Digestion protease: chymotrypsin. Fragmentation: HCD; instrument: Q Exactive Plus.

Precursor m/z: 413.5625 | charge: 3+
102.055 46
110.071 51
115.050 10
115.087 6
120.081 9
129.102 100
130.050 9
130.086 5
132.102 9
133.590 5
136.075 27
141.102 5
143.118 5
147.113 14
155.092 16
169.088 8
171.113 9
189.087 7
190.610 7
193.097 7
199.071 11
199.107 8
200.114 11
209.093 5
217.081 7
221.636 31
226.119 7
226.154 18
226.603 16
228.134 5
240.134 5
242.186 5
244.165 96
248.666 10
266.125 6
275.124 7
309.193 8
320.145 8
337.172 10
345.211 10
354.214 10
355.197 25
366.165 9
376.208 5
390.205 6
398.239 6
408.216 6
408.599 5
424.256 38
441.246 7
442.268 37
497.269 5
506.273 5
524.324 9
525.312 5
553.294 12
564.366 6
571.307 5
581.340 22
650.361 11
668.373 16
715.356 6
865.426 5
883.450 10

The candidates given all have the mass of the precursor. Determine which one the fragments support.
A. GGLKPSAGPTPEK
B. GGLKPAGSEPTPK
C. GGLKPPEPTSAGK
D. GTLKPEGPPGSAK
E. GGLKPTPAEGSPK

B fits best. b and y ions matched: 7 for A, 14 for B, 5 for C, 1 for D and 6 for E.

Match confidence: 0.99
Interpreted peaks: y1 (147.113), y2 (244.165), y3 (345.211), y4 (442.268), y4^2+ (221.636), y5 (571.307), y7 (715.356), y9 (883.450), y10^2+ (506.273), b2 (115.050), b3 (228.134), b6 (524.324), b7 (581.340), b8 (668.373), y1-H2O (129.102), y1-NH3 (130.086), y2-H2O (226.154), y4-H2O (424.256), y5-H2O (553.294), y10-H2O^2+ (497.269), b8-H2O (650.361), b9-H2O^2+ (390.205), int(PAG) (226.119), int(KPAG) (354.214), imm E (102.055)